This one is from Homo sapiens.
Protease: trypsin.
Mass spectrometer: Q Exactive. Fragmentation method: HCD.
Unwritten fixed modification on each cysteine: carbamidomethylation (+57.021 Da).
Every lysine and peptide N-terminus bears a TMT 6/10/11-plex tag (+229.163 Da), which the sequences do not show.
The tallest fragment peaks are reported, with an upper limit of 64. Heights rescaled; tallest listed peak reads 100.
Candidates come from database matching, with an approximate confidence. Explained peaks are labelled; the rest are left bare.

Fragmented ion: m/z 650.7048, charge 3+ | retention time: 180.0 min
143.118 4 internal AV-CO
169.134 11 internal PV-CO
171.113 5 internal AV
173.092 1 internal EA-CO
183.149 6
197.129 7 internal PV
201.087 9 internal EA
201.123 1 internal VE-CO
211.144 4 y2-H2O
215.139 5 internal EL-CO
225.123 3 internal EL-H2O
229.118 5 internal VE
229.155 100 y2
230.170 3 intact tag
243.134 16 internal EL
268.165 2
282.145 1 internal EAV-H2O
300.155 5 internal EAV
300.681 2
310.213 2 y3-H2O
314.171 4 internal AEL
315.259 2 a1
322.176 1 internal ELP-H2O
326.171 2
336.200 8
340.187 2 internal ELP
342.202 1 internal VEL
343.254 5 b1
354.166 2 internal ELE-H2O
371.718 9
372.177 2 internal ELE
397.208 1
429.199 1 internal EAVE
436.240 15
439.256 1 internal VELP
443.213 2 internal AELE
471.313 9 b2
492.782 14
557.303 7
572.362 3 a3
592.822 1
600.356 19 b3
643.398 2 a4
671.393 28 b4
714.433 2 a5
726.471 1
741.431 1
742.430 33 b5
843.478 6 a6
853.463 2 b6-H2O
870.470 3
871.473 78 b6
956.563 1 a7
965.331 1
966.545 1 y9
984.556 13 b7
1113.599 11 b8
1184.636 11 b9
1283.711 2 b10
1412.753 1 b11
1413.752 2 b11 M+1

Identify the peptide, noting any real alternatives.
LQEAAELEAVELPVPI (99%)